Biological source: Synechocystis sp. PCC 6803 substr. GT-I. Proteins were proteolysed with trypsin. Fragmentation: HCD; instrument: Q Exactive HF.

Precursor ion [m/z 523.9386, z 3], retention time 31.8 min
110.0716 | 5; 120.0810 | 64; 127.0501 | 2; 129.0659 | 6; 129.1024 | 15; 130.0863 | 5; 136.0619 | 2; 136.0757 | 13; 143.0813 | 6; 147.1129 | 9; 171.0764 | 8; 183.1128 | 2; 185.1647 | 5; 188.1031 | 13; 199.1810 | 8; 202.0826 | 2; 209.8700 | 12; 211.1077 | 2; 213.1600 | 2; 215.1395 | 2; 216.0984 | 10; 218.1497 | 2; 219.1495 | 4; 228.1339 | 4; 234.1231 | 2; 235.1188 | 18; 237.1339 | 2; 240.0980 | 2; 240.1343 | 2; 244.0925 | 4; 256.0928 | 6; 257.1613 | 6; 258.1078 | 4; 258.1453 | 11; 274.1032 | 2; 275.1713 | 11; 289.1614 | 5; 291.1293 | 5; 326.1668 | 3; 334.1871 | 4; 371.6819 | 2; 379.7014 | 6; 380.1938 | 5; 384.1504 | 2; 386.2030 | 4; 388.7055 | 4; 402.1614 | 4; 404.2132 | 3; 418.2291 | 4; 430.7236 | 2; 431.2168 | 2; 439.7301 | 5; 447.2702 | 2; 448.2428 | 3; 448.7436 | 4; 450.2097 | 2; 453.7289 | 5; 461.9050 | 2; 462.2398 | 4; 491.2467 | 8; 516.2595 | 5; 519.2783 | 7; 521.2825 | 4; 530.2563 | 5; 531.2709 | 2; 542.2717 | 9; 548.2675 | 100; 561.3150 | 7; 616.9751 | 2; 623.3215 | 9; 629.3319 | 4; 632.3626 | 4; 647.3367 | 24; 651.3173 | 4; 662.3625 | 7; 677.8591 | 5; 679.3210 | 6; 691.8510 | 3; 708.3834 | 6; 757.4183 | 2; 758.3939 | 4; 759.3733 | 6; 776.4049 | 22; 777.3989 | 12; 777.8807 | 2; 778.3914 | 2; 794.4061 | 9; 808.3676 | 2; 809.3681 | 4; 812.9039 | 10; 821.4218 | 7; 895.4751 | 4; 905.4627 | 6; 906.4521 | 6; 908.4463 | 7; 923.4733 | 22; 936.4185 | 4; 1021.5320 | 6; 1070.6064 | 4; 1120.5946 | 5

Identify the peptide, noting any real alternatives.
NTPHVINFVGSEQK, 0.99

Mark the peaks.
147.11  y1 +K
275.17  y2 +Q
404.21  y3 +E
491.25  y4 +S
548.27  y5 +G
647.34  y6 +V
794.41  y7 +F
908.45  y8 +N
1021.53  y9 +I
1120.59  y10 +V
629.33  y11²⁺ +H
677.86  y12²⁺ +P
216.10  b2 +NT
450.21  b4 +PH
662.36  b6 +VI
776.40  b7 +N
388.71  b7²⁺
923.47  b8 +F
462.24  b8²⁺
129.10  y1-H2O
130.09  y1-NH3
257.16  y2-H2O
258.15  y2-NH3
386.20  y3-H2O
530.26  y5-H2O
531.27  b5-H2O
758.39  b7-H2O
759.37  b7-NH3
379.70  b7-H2O²⁺
380.19  b7-NH3²⁺
905.46  b8-H2O
906.45  b8-NH3
453.73  b8-NH3²⁺
188.10  a2
895.48  a8
185.16  int(VI-CO)
213.16  int(VI)
228.13  int(IN)
235.12  int(PH)
237.13  int(HV)
240.10  int(EQ-H2O)
256.09  int(GSE-H2O)
258.11  int(EQ)
274.10  int(GSE)
334.19  int(PHV)
402.16  int(GSEQ)
447.27  int(PHVI)
561.32  int(PHVIN)
708.38  int(PHVINF)
110.07  imm. H
120.08  imm. F

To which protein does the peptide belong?
Transcription termination/antitermination protein NusG (nusG, P36265), residues 100 to 113.

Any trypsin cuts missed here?
No site was missed.

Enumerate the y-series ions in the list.
y1, y2, y3, y4, y5, y6, y7, y8, y9, y10, y11 and y12.